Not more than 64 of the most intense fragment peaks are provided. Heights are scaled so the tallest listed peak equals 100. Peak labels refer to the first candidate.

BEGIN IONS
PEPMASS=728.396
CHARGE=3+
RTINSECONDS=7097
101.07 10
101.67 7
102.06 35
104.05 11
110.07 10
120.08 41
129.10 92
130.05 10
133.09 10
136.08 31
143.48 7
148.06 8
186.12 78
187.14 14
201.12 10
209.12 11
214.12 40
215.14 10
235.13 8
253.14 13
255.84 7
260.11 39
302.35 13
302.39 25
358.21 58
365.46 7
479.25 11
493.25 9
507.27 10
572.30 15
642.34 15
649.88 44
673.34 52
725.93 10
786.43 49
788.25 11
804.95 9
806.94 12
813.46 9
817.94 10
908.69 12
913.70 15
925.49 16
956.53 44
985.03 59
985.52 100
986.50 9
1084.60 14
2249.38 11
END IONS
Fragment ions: 358.21 -> y3 +PNK; 572.30 -> y5 +VD; 673.34 -> y6 +T; 786.43 -> y7 +L; 956.53 -> y9 +GL; 1084.60 -> y10 +Q; 985.03 -> y18²⁺; 214.12 -> b2 +NV; 493.25 -> b9²⁺; 642.34 -> b12²⁺ +IQG; 129.10 -> y1-H2O; 186.12 -> a2; 101.07 -> imm. Q; 102.06 -> imm. E
Match: NVSQEAKDLIQGLLTVDPNK picked at isotope +1 90%
Calculated monoisotopic mass: 2181.1641 Da; Share of listed intensity explained: 50%; Bond coverage: 9 of 19; Protein: Ribosomal protein S6 kinase alpha-5 (RPS6KA5, O75582); Location: 655-674; Taxon: Homo sapiens; Order not shown by the fragments: N1-V2, S3-L9, V16-D17, P18-K20

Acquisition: The sample originates from Homo sapiens. Recorded for this sample: material: cultured breast cancer cells. The proteins were cleaved with trypsin. Fragmentation method: HCD.